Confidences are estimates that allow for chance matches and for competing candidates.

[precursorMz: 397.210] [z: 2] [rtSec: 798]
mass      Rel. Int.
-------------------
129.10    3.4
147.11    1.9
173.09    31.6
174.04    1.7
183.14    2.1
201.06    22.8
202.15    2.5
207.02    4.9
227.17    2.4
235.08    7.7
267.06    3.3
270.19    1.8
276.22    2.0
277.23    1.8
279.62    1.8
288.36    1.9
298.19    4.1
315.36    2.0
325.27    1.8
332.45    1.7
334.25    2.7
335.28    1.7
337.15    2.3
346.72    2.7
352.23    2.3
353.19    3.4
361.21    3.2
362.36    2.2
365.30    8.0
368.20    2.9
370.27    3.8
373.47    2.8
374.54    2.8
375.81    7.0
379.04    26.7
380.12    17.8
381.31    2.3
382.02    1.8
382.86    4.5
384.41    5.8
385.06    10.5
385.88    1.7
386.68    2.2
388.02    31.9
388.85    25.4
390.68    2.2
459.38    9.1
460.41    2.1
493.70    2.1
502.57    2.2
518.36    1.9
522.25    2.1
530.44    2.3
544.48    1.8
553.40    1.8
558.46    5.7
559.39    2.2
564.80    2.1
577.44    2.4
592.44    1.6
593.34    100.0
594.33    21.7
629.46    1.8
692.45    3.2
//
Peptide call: TVAM[+15.9949]VEK, probability 98%
Chemical formula: C33H60N8O12S
Matched intensity: 49%
Bonds covered: 4 of 6
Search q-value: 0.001
Protein match: Methionine--tRNA ligase (metG, A0AB74R6E0)
Neutral mass: 792.405 Da
Annotation: 276.22 -> y2; 522.25 -> y4; 593.34 -> y5; 692.45 -> y6; 201.06 -> b2; 129.10 -> y1-H2O; 183.14 -> b2-H2O; 173.09 -> a2; 388.02 -> parent-H2O++; 594.33 -> y5 isotope

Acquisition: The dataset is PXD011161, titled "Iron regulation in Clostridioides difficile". The material is from Clostridioides difficile 050-P50-2011. Sample conditions: material: cells (cytoplasmic proteome); genotype: wild type; treatment: high iron; dose: 15 µM iron; time: exponential growth phase; medium: Clostridium difficile minimal medium (CDMM). The protein sample was treated with trypsin for digestion. Peptides were fragmented with CID and the spectra were recorded on LTQ Orbitrap Elite. MS2 resolution: low (0.5 m/z tolerance).